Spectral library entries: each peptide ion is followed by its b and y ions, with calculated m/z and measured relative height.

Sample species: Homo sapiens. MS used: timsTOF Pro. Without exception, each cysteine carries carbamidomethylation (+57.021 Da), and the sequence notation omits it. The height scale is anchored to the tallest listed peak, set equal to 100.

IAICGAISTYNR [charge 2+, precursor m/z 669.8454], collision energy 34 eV
753.389 (45) y6
786.418 (100) b8
881.448 (60) y8
887.466 (64) b9
1041.478 (45) y9
1050.529 (58) b10
1154.562 (86) y10

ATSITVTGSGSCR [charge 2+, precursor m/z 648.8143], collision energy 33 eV
474.256 (100) b5
479.203 (54) y4
623.257 (42) y6
674.372 (26) b7
724.304 (72) y7
818.425 (27) b9
823.373 (54) y8
924.420 (78) y9
1124.536 (30) y11

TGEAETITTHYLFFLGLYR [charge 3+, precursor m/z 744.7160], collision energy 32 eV
288.119 (72) b3
458.258 (66) y7++
488.199 (26) b5
508.288 (39) y4
589.246 (33) b6
602.778 (45) b11++
621.372 (26) y5
765.909 (100) y12++
768.440 (41) y6
822.451 (55) y13++
872.975 (88) y14++
915.509 (28) y7
937.496 (46) y15++
973.015 (64) y16++
1029.515 (62) b18++
1037.536 (34) y17++
1066.047 (37) y18++
1317.632 (22) b12

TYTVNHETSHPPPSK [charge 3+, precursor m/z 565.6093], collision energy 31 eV
234.145 (35) y2
428.250 (43) y4
490.246 (30) y9++
525.303 (29) y5
558.775 (28) y10++
662.362 (17) y6
665.331 (52) y12++
715.855 (100) y13++
716.336 (40) b6
749.394 (19) y7
979.484 (31) y9
1033.458 (10) b9

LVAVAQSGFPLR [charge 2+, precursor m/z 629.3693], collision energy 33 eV
383.265 (86) b4
532.324 (13) y4
582.361 (47) b6
589.346 (73) y5
669.393 (34) b7
676.378 (100) y6
726.414 (65) b8
804.436 (20) y7
875.473 (50) y8
974.542 (71) y9
1045.579 (56) y10

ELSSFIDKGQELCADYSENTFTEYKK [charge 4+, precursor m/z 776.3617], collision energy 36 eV
275.208 (86) y2
330.166 (36) b3
438.271 (44) y3
567.314 (45) y4
623.801 (48) y10++
668.361 (48) y5
798.365 (48) y13++
815.430 (38) y6
847.391 (100) b15++
878.380 (81) y14++
916.477 (31) y7
934.922 (58) y15++
1030.520 (31) y8
1063.473 (50) y17++
1091.984 (68) y18++
1159.563 (12) y9
1246.595 (47) y10
1409.658 (36) y11
1595.722 (43) y13

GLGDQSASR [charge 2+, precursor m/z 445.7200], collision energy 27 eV
420.220 (100) y4
548.279 (20) y5
629.289 (21) b7
663.306 (25) y6
720.327 (74) y7

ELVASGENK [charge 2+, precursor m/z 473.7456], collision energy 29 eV
261.156 (98) y2
390.198 (84) y3
447.220 (76) y4
534.252 (73) y5
605.289 (100) y6
704.357 (79) y7
817.441 (37) y8

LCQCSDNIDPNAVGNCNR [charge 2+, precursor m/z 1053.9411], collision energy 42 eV
449.193 (53) y3
562.211 (100) b4
563.235 (56) y4
620.257 (69) y5
649.243 (75) b5
719.325 (78) y6
764.270 (8) b6
790.362 (52) y7
878.313 (47) b7
991.397 (19) b8
1001.458 (94) y9
1106.424 (68) b9
1116.485 (47) y10
1388.557 (58) b12

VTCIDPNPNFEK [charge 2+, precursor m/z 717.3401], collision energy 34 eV
361.154 (85) b3
423.224 (55) y3
474.238 (42) b4
537.267 (34) y4
589.265 (69) b5
634.320 (89) y5
686.318 (89) b6
748.362 (48) y6
800.361 (24) b7
845.415 (89) y7
960.442 (100) y8
1073.526 (97) y9
1158.525 (31) b10
1233.557 (83) y10

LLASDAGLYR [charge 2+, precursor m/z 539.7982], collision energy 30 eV
298.213 (12) b3
338.182 (17) y2
451.266 (13) y3
508.288 (27) y4
579.325 (40) y5
628.330 (12) b7
694.352 (11) y6
781.384 (52) y7
852.421 (100) y8
965.505 (44) y9